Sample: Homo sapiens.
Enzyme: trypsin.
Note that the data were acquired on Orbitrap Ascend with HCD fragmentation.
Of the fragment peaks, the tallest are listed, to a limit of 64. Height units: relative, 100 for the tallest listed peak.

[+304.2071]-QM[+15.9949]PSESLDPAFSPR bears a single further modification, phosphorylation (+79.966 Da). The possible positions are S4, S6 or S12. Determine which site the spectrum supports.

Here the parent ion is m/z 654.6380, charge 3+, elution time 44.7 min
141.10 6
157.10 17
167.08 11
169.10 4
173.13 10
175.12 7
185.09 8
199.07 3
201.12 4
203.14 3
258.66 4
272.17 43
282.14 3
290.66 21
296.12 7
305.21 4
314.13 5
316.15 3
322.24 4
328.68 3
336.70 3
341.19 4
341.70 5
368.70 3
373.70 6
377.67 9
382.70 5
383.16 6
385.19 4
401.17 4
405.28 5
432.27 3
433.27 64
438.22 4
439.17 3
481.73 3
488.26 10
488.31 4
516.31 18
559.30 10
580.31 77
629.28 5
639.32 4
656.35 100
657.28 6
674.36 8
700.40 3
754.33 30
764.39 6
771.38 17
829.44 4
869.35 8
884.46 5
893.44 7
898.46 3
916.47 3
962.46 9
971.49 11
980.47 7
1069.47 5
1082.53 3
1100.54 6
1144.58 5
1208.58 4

The site that agrees with y(6)^2+ at 377.67, y(6) at 754.33 and y(7) at 869.35 is S12 and not S6. y(6)^2+ at 377.67, y(6) at 754.33 and y(7) at 869.35 can be matched with the modification on S12, but not with it on S4. Site: S12. Peptide: [+304.2071]-QM[+15.9949]PSESLDPAFS[+79.9663]PR.

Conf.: 99%
Annotated peaks: 141.10 is internal-PA-CO | 157.10 is internal-PS-CO | 167.08 is internal-PS-H2O | 169.10 is internal-PA | 173.13 is internal-SL-CO | 175.12 is y(1) | 185.09 is internal-PS | 201.12 is internal-SL | 272.17 is y(2) | 296.12 is internal-PSE-H2O | 305.21 is cleaved tag | 314.13 is internal-PSE | 316.15 is internal-SLD | 328.68 is y(6)-H3PO4^2+ | 341.19 is y(3)-H3PO4 | 377.67 is y(6)^2+ | 401.17 is internal-PSES | 405.28 is a(1) | 433.27 is b(1) | 439.17 is y(3) | 488.26 is y(4)-H3PO4 | 516.31 is b(2)-CH4SO | 559.30 is y(5)-H3PO4 | 580.31 is b(2) | 629.28 is internal-PSESLD | 656.35 is y(6)-H3PO4 | 700.40 is b(4)-CH4SO | 754.33 is y(6) | 764.39 is b(4) | 771.38 is y(7)-H3PO4 | 829.44 is b(5)-CH4SO | 869.35 is y(7) | 884.46 is y(8)-H3PO4 | 893.44 is b(5) | 916.47 is b(6)-CH4SO | 962.46 is b(6)-H2O | 971.49 is y(9)-H3PO4 | 980.47 is b(6) | 1069.47 is y(9) | 1100.54 is y(10)-H3PO4 | 1144.58 is b(8)-CH4SO | 1208.58 is b(8)